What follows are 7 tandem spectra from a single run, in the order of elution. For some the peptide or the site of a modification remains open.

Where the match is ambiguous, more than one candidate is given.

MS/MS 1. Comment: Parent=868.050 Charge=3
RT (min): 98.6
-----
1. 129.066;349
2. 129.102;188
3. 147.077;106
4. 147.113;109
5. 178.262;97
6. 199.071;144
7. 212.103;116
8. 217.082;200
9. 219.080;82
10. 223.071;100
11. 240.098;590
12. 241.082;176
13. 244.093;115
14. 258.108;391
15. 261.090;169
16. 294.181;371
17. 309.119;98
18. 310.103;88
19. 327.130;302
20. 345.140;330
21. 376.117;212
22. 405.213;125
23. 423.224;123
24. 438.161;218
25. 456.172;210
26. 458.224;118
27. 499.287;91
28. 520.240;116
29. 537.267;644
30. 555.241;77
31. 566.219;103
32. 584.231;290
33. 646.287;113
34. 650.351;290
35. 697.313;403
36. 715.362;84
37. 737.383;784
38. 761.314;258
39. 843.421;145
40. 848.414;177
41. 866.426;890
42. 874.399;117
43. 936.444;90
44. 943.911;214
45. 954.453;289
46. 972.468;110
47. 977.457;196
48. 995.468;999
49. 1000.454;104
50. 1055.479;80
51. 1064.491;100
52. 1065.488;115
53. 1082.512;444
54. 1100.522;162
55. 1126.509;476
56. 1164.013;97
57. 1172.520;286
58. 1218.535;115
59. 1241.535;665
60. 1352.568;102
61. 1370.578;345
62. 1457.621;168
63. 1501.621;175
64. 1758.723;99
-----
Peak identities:
y1-H2O	129.102
y1	147.113
int SE-H2O	199.071
int SE	217.082
b2-H2O	240.098
b2-NH3	241.082
int NE	244.093
b2	258.108
int ME	261.090
y2	294.181
b3-H2O	327.130
b3	345.140
int MED	376.117
y3-H2O	405.213
y3	423.224
b4-H2O	456.172
int SEQL	458.224
int EQLK	499.287
y4-NH3	520.240
y4	537.267
y9-NH3²⁺	555.241
b5-H2O	584.231
y5	650.351
b6-H2O	697.313
y6	737.383
b7	843.421
y7-H2O	848.414
y7	866.426
y15²⁺	943.911
b8-H2O	954.453
b8	972.468
y8-H2O	977.457
y8	995.468
y16²⁺	1000.454
y17-H2O²⁺	1055.479
y17²⁺	1064.491
b9-H2O	1082.512
b9	1100.522
y9	1126.509
y19-NH3²⁺	1164.013
y19²⁺	1172.520
y10	1241.535
y11-H2O	1352.568
y11	1370.578
b12-H2O	1457.621
y12	1501.621
y14	1758.723
Suggested sequence: EQSEQLKEQMEDMEESINEFK picked at isotope +1
P(correct): 0.99
Formula: C107H169N27O44S2
Taxon: Saccharomyces cerevisiae

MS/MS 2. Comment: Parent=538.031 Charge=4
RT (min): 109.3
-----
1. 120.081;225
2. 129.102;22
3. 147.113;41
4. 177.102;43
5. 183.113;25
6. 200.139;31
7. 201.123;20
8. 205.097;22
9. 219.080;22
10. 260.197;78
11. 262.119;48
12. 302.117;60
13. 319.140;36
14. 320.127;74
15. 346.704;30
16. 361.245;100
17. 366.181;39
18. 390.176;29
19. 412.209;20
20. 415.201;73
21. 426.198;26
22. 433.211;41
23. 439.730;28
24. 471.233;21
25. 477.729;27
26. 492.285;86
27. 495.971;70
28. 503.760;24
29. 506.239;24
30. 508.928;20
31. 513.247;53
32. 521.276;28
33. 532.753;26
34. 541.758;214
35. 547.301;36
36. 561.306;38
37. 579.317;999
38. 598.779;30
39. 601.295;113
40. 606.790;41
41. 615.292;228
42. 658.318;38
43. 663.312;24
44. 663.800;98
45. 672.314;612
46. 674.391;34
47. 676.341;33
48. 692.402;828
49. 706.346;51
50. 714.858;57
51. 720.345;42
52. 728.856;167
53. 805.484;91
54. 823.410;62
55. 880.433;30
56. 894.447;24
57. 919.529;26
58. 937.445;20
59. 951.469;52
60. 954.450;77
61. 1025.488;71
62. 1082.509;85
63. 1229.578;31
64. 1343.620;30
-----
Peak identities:
imm. F	120.081
y1-H2O	129.102
y1	147.113
int GF-CO	177.102
int IS-H2O	183.113
int IS	201.123
int GF	205.097
int SM	219.080
y2	260.197
int FN	262.119
int SMT-H2O	302.117
int GFN	319.140
int SMT	320.127
y6²⁺	346.704
y3	361.245
int AGFN	390.176
b6²⁺	412.209
int ISMT	433.211
b7²⁺	477.729
y4	492.285
b8²⁺	513.247
b9-H2O²⁺	532.753
b9²⁺	541.758
b4	547.301
y5-H2O	561.306
y5	579.317
b10²⁺	615.292
b11-H2O²⁺	663.312
b11-NH3²⁺	663.800
b11²⁺	672.314
y6-H2O	674.391
b5	676.341
y6	692.402
b12-NH3²⁺	720.345
b12²⁺	728.856
y7	805.484
b6	823.410
y8	919.529
b7	954.450
b8	1025.488
b9	1082.509
b10	1229.578
b11	1343.620
Suggested sequence: KRFDEFMAGFNIISMTLK picked at isotope +1
P(correct): 0.99
Formula: C98H154N24O26S2
Taxon: Saccharomyces cerevisiae

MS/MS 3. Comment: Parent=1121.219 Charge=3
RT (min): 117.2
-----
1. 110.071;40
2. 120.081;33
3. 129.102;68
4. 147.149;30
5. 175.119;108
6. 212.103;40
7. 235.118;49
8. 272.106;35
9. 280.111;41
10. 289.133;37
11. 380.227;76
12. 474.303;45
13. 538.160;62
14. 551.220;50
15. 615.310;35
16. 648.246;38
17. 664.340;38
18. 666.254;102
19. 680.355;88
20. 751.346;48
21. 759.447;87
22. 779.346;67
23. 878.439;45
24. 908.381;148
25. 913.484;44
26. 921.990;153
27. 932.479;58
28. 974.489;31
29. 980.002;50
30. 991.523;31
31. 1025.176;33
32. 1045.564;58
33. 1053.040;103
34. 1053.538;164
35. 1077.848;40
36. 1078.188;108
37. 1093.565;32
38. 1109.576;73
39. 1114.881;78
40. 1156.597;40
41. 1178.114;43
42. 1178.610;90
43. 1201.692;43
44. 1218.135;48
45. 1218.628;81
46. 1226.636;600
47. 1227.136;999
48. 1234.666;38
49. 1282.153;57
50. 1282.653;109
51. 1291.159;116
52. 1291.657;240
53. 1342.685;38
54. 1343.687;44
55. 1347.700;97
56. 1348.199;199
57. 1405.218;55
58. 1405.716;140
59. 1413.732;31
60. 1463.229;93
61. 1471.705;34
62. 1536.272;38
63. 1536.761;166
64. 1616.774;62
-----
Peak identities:
imm. H	110.071
imm. F	120.081
y1	175.119
int PH	235.118
b2-NH3	272.106
b2	289.133
y6²⁺	380.227
y4	474.303
int C(+57.02)FDD	538.160
b5-H2O	648.246
b5	666.254
y11²⁺	680.355
a6	751.346
y6	759.447
b6	779.346
b7	908.381
y15-NH3²⁺	913.484
y15²⁺	921.990
y17²⁺	1053.040
y17²⁺ 13C	1053.538
y26³⁺	1077.848
y26³⁺ 13C	1078.188
y18²⁺	1109.576
p-NH3³⁺	1114.881
y10-NH3	1156.597
y19²⁺	1178.114
y19²⁺ 13C	1178.610
y20²⁺	1226.636
y20²⁺ 13C	1227.136
y21-H2O²⁺	1282.153
y21-NH3²⁺	1282.653
y21²⁺	1291.159
y21²⁺ 13C	1291.657
y11-NH3	1342.685
y11-NH3 13C	1343.687
y22²⁺	1347.700
y22²⁺ 13C	1348.199
y23²⁺	1405.218
y23²⁺ 13C	1405.716
y12-NH3	1471.705
y25²⁺	1536.272
y25²⁺ 13C	1536.761
Suggested sequence: KC(+57.02)FDDIEPHIFDQLIEWGLEDRELSVR picked at isotope +2
P(correct): 0.99
Formula: C150H227N39O47S
Taxon: Saccharomyces cerevisiae

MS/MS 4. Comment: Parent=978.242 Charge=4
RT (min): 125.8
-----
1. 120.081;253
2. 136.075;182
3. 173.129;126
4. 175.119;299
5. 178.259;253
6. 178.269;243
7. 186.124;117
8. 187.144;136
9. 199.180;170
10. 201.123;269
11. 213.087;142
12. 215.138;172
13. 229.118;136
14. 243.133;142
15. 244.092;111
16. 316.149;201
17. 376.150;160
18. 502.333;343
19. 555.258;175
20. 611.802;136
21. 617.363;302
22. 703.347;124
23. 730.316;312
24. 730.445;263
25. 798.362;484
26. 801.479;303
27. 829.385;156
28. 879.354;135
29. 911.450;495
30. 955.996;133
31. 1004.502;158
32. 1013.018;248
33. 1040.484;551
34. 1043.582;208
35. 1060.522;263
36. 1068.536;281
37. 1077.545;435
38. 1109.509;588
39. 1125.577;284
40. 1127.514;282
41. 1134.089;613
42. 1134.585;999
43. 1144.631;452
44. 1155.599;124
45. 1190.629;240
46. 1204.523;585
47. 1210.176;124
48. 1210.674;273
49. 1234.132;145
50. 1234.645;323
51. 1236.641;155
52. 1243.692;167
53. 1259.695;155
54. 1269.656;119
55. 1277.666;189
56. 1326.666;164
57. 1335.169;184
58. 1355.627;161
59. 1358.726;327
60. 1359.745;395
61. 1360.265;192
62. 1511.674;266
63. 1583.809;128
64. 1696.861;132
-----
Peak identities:
int SL-CO	173.129
y1	175.119
y3-H2O²⁺	186.124
int TL-CO	187.144
int SL	201.123
int PD	213.087
int TL	215.138
int LD	229.118
int IE	243.133
int EN	244.092
int SLD	316.149
y4	502.333
y5	617.363
y6	730.445
b8	798.362
y7	801.479
b9	911.450
y17²⁺	955.996
y18-NH3²⁺	1004.502
y18²⁺	1013.018
b10	1040.484
y9	1043.582
y19-H2O²⁺	1068.536
y19²⁺	1077.545
b11-H2O	1109.509
y20-NH3²⁺	1125.577
b11	1127.514
y20²⁺	1134.089
y20²⁺ 13C	1134.585
y10	1144.631
y21²⁺	1190.629
y22²⁺	1234.132
y11	1243.692
y23²⁺	1277.666
y24-NH3²⁺	1326.666
y24²⁺	1335.169
b13	1355.627
y12	1358.726
b15-H2O	1511.674
y15	1696.861
Suggested sequence: VPDNGSLDIESLDSSLIENTLNSHDVTNQALDIITR picked at isotope +1
P(correct): 0.98
Formula: C164H270N46O64
Taxon: Saccharomyces cerevisiae

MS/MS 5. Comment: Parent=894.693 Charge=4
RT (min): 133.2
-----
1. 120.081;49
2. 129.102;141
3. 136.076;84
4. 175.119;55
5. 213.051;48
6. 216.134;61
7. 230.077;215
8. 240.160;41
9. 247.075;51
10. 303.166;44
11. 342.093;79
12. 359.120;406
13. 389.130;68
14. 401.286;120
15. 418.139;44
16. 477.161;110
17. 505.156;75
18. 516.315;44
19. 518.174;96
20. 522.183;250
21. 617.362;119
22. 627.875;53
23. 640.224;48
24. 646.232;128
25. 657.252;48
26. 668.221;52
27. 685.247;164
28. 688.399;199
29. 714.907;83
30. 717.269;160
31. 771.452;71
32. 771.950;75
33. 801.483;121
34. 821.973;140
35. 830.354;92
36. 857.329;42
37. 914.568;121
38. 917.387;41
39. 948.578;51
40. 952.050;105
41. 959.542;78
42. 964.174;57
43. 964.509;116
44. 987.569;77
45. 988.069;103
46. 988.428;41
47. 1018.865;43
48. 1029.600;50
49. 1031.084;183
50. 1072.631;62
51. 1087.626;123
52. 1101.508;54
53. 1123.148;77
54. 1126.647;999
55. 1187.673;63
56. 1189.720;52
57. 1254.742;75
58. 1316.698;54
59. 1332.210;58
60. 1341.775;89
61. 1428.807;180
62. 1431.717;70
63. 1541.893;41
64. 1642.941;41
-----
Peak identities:
imm. F	120.081
imm. Y	136.076
y1	175.119
b2-NH3	213.051
int SK	216.134
b2	230.077
int SSK	303.166
b3-NH3	342.093
b3	359.120
int PMC(+57.02)	389.130
y3	401.286
int C(+57.02)EQ	418.139
b4-NH3	505.156
y4	516.315
int PMC(+57.02)E	518.174
b4	522.183
y5	617.362
y11²⁺	627.875
int PMC(+57.02)EQ	646.232
a5	657.252
b5-NH3	668.221
b5	685.247
y6	688.399
y13²⁺	714.907
int PMC(+57.02)EQA	717.269
y14²⁺	771.452
y14²⁺ 13C	771.950
y7	801.483
y15²⁺	821.973
y8	914.568
y17²⁺	952.050
y26³⁺	964.174
y26³⁺ 13C	964.509
y18²⁺	987.569
y18²⁺ 13C	988.069
y9	1029.600
y19²⁺	1031.084
y20²⁺	1087.626
y21²⁺	1123.148
y10	1126.647
y11	1254.742
y12	1341.775
y13	1428.807
y14	1541.893
y15	1642.941
Suggested sequence: DNEYYPMC(+57.02)EQALSALFTISSKPDILATDLIR picked at isotope +1
P(correct): 0.98
Formula: C158H248N38O52S2
Taxon: Saccharomyces cerevisiae

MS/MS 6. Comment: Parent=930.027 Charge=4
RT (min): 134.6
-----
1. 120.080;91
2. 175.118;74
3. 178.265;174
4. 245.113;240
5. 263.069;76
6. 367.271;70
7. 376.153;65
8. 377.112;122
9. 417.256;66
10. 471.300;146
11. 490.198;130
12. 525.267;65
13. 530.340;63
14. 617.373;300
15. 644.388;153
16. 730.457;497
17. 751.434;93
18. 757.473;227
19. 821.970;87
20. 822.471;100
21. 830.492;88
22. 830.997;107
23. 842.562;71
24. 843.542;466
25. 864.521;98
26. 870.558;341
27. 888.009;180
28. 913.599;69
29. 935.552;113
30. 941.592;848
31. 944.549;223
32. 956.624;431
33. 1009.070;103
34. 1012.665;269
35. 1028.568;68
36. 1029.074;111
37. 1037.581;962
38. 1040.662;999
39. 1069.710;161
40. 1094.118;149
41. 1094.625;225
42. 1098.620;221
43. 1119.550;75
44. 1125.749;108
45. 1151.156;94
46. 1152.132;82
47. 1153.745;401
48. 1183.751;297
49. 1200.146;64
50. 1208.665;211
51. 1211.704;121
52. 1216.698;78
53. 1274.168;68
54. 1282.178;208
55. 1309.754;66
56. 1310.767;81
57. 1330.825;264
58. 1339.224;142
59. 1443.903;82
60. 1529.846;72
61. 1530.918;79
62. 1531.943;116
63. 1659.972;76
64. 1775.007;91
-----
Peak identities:
imm. F	120.080
y1	175.118
int M(+15.99)D	263.069
int IM(+15.99)D	376.153
int M(+15.99)DN	377.112
y3	417.256
b8²⁺	471.300
int IM(+15.99)DN	490.198
y4	530.340
y5	617.373
b5	644.388
y6	730.457
b6	757.473
b14²⁺	821.970
b14²⁺ 13C	822.471
y14²⁺	830.492
y14²⁺ 13C	830.997
a7	842.562
y7	843.542
b7	870.558
y15²⁺	888.009
a8	913.599
b8	941.592
y16²⁺	944.549
y8	956.624
y17²⁺	1009.070
a9	1012.665
y18-H2O²⁺	1028.568
y18-H2O²⁺ 13C	1029.074
y18²⁺	1037.581
b9	1040.662
y9	1069.710
y19²⁺	1094.118
y19²⁺ 13C	1094.625
a10	1125.749
b10	1153.745
y10	1183.751
y21-NH3²⁺	1200.146
y21²⁺	1208.665
y22²⁺	1282.178
y11	1330.825
y12	1443.903
b13	1529.846
y14	1659.972
y15	1775.007
Suggested sequence: FRVLQLLAVIM(+15.99)DNIGEIDESLFNLLILSLNKR picked at isotope +1
P(correct): 0.99
Formula: C169H283N43O48S
Taxon: Saccharomyces cerevisiae

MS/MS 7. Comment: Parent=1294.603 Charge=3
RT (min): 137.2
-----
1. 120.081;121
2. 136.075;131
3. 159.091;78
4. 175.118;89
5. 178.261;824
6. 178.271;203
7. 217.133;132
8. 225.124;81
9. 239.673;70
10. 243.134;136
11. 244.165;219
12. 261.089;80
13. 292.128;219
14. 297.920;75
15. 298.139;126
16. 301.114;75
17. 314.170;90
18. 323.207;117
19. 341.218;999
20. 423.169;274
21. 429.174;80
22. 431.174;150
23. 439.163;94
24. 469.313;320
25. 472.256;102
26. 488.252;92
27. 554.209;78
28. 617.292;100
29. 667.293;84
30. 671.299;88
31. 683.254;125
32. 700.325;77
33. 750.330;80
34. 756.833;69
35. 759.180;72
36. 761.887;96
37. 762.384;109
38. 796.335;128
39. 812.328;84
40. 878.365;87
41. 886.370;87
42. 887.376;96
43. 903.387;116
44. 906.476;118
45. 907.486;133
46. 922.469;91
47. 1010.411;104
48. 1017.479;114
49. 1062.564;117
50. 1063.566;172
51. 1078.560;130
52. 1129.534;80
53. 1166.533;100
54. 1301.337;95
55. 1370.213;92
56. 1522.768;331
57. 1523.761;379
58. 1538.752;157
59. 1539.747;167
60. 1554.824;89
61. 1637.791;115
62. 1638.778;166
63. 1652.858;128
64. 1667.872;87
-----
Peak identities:
imm. F	120.081
imm. Y	136.075
y2	244.165
b2	261.089
int AEL	314.170
y3-H2O	323.207
y3	341.218
int MYQ	423.169
int DSLD	431.174
y4	472.256
int MYQM	554.209
int PFSEGV	617.292
b5	683.254
y14²⁺	761.887
y14²⁺ 13C	762.384
b6	796.335
y8	906.476
y8 13C	907.486
y10	1062.564
y10 13C	1063.566
y14	1522.768
y14 13C	1523.761
y15	1637.791
Suggested sequence: EMYQMITM(+15.99)GGNAELELVDSLDPFSEGVTFSVMPPK picked at isotope +3
P(correct): 0.55
Alternative assignments: EMYQMITMGGNAELELVDSLDPFSEGVTFSVM(+15.99)PPK picked at isotope +3, probability 0.25; anything else, probability 0.20
The site of the modification is ambiguous.
Taxon: Saccharomyces cerevisiae

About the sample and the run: Biological source: Saccharomyces cerevisiae. Recorded for this sample: material: recombinant full-length Sgo1 with condensin holo-complex; treatment: BS3 crosslinking; extract: gel band, GluC then trypsin digest. Proteolysis was carried out with trypsin. Note that the instrument was Orbitrap Fusion Lumos.